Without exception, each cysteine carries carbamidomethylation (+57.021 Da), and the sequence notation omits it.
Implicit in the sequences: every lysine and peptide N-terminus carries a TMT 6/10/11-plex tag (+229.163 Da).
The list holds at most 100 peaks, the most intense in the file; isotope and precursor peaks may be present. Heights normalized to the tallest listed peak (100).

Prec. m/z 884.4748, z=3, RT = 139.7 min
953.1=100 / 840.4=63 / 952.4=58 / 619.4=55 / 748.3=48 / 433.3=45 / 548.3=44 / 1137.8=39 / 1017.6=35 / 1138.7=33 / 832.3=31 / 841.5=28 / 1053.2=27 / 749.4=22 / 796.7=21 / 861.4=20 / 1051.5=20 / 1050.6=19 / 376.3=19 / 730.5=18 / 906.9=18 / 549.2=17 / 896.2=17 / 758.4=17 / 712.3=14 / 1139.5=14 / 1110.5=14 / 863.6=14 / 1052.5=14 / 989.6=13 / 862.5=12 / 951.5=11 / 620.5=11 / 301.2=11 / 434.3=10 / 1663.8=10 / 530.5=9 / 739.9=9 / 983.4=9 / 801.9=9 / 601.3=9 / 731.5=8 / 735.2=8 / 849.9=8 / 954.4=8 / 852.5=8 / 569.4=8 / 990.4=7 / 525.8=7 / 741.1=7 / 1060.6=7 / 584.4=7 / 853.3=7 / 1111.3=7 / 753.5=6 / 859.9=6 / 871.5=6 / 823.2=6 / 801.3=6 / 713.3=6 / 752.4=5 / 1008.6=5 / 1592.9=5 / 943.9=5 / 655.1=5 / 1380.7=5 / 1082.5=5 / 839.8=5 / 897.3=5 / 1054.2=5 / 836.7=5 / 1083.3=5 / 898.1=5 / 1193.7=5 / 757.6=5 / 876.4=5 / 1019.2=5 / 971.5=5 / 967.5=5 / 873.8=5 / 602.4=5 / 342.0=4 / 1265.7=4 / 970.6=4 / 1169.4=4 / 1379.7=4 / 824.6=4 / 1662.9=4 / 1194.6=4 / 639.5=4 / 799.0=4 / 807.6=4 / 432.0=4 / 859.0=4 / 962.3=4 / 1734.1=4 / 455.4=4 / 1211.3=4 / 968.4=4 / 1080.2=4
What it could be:
1. APWQQPLSPEDLAQLEADGK, confident
Chemical formula: C113[13C]8H189N27[15N]2O37 | Calculated mass: 2650.4008 Da | Precursor error: +0.7 ppm | Matched intensity: 54% | Bond coverage: 15 of 19 | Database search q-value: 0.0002 | Protein match: Phosphatidylinositol 3-kinase 1 (PAPYR_272, A0ABQ8UWS0) | Position in protein: 944-963 | Species: Paratrimastix pyriformis | Residues whose order the peaks leave open: P2-W3, P6-L7, P9-D11
Identified fragments:
- y1, 376.3
- y2, 433.3
- y3, 548.3
- y4, 619.4
- y5, 748.3
- y6, 861.4
- y7, 989.6
- y8, 1060.6
- y12++, 758.4
- y15++, 906.9
- y16++, 970.6
- b1, 301.2
- b3, 584.4
- b4, 712.3
- b5, 840.4
- b7, 1050.6
- b8, 1137.8
- b11++, 739.9
- b12++, 796.7
- b13, 1662.9
- b13++, 832.3
- b14++, 896.2
- b15++, 952.4
- b18++, 1110.5
- y4-H2O, 601.3
- y7-H2O, 971.5
- y2 isotope, 434.3
- y3 isotope, 549.2
- y4 isotope, 620.5
- b4 isotope, 713.3
- y5 isotope, 749.4
- b5 isotope, 841.5
- y6 isotope, 862.5

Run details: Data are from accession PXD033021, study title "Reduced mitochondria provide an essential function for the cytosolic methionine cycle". The sample originates from Paratrimastix pyriformis. The study maps the subcellular proteome of the free-living anaerobic flagellate Paratrimastix pyriformis, which has reduced mitochondria, using LOPIT. Differential centrifugation fractions were TMT-labelled, pooled into one multiplex and split into high-pH reversed-phase fractions, to assign proteins to organelles including those of one-carbon folate metabolism. Recorded for this sample: material: cells; tmt channels: differential centrifugation subcellular fractions (LOPIT). Digestion was done with trypsin. How were the spectra acquired? On Orbitrap Fusion, using CID. Low-resolution MS/MS; allow 0.5 m/z on fragment masses.